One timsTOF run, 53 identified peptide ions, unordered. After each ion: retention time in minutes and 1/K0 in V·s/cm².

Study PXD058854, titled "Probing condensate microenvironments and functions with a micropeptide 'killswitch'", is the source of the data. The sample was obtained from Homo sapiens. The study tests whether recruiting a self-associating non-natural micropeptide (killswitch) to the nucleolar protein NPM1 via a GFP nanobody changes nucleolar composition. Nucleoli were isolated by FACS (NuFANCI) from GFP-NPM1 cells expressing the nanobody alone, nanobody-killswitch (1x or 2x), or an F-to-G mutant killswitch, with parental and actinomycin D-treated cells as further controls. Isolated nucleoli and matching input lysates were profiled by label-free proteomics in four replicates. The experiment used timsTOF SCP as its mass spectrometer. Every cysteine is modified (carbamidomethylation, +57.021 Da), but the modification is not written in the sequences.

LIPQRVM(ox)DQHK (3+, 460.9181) RT 17.4 min; 1/K0 = 0.745
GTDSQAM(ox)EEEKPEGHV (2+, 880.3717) RT 12.5 min; 1/K0 = 1.085
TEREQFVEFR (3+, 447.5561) RT 25.7 min; 1/K0 = 0.769
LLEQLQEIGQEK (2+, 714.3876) RT 37.4 min; 1/K0 = 1.008
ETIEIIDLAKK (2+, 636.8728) RT 37.0 min; 1/K0 = 0.998
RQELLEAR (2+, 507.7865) RT 15.8 min; 1/K0 = 0.866
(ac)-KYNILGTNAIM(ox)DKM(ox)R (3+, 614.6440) RT 42.5 min; 1/K0 = 0.880
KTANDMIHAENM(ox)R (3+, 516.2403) RT 16.7 min; 1/K0 = 0.855
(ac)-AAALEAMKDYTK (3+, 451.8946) RT 23.8 min; 1/K0 = 0.744
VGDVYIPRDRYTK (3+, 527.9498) RT 21.1 min; 1/K0 = 0.788
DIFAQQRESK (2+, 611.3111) RT 17.2 min; 1/K0 = 0.926
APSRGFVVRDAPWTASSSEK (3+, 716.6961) RT 28.9 min; 1/K0 = 0.938
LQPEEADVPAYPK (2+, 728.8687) RT 27.2 min; 1/K0 = 1.058
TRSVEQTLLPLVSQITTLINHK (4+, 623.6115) RT 62.4 min; 1/K0 = 0.886
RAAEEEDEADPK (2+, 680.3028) RT 10.9 min; 1/K0 = 0.963
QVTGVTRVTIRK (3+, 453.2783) RT 16.4 min; 1/K0 = 0.752
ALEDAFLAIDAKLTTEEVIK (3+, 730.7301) RT 56.3 min; 1/K0 = 1.004
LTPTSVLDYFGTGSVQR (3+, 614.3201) RT 50.8 min; 1/K0 = 0.886
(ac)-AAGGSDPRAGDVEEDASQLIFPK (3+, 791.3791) RT 45.8 min; 1/K0 = 1.011
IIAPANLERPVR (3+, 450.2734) RT 27.9 min; 1/K0 = 0.826
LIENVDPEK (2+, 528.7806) RT 21.0 min; 1/K0 = 0.844
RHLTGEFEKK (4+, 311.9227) RT 11.3 min; 1/K0 = 0.673
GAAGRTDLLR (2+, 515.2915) RT 16.6 min; 1/K0 = 0.882
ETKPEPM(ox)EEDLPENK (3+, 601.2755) RT 21.1 min; 1/K0 = 0.833
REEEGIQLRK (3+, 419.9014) RT 13.7 min; 1/K0 = 0.722
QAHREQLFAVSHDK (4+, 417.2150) RT 15.6 min; 1/K0 = 0.737
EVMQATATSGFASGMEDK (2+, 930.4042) RT 30.8 min; 1/K0 = 1.145
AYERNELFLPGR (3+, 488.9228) RT 30.7 min; 1/K0 = 0.802
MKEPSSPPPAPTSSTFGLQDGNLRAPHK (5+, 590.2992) RT 29.5 min; 1/K0 = 0.894
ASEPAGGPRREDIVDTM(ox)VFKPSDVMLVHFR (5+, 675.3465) RT 43.2 min; 1/K0 = 0.939
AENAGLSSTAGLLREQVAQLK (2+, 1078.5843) RT 42.9 min; 1/K0 = 1.365
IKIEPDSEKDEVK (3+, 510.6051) RT 16.5 min; 1/K0 = 0.840
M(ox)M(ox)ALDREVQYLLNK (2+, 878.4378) RT 40.2 min; 1/K0 = 1.137
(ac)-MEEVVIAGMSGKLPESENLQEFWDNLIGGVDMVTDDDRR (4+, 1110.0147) RT 64.4 min; 1/K0 = 1.190
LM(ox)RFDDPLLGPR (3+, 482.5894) RT 35.5 min; 1/K0 = 0.784
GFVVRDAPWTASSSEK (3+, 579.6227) RT 32.1 min; 1/K0 = 0.827
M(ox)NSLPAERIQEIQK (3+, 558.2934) RT 25.0 min; 1/K0 = 0.866
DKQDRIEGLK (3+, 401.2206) RT 13.8 min; 1/K0 = 0.746
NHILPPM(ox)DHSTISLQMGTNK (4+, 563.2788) RT 36.1 min; 1/K0 = 0.837
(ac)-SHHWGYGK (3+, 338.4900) RT 14.2 min; 1/K0 = 0.687
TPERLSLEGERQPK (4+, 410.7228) RT 17.1 min; 1/K0 = 0.758
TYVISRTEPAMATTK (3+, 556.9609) RT 23.4 min; 1/K0 = 0.818
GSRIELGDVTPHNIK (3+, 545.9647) RT 26.8 min; 1/K0 = 0.851
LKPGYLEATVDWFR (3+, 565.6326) RT 47.6 min; 1/K0 = 0.822
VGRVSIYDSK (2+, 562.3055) RT 16.9 min; 1/K0 = 0.901
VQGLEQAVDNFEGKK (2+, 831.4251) RT 34.5 min; 1/K0 = 1.116
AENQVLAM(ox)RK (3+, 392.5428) RT 17.0 min; 1/K0 = 0.705
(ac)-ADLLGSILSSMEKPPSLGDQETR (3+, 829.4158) RT 63.9 min; 1/K0 = 1.015
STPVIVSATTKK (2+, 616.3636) RT 18.2 min; 1/K0 = 0.951
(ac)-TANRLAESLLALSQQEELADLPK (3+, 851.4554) RT 61.4 min; 1/K0 = 1.135
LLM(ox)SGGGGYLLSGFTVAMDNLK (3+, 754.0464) RT 42.5 min; 1/K0 = 1.025
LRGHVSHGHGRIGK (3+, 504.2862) RT 10.2 min; 1/K0 = 0.795
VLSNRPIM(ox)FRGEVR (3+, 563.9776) RT 23.0 min; 1/K0 = 0.849